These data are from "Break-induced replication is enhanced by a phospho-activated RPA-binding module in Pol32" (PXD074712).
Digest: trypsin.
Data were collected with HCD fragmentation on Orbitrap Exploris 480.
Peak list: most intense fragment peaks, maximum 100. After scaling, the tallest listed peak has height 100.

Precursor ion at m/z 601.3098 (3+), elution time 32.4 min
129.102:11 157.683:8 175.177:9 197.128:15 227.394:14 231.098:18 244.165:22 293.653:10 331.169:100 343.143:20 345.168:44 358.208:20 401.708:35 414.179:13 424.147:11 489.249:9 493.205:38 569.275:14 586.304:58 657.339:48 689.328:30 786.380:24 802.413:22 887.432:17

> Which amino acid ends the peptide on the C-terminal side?
That is lysine (K).

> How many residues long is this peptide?
The peptide is 16 residues long.

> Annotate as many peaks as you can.
y(1)-H2O (129.102) | int PV (197.128) | int TE (231.098) | y(2) (244.165) | y(5)++ (293.653) | int PMN (343.143) | b(6)++ (345.168) | y(3) (358.208) | b(7)++ (401.708) | int APMN (414.179) | y(4) (489.249) | b(4) (493.205) | y(5)-NH3 (569.275) | y(5) (586.304) | y(6) (657.339) | b(6) (689.328) | y(7) (786.380) | b(7) (802.413) | y(8) (887.432)

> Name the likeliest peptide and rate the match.
PEEHPVLLTEAPMNPK
How sure: 0.99

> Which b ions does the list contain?
b4, b6 and b7.

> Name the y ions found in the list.
y2, y3, y4, y5, y6, y7 and y8.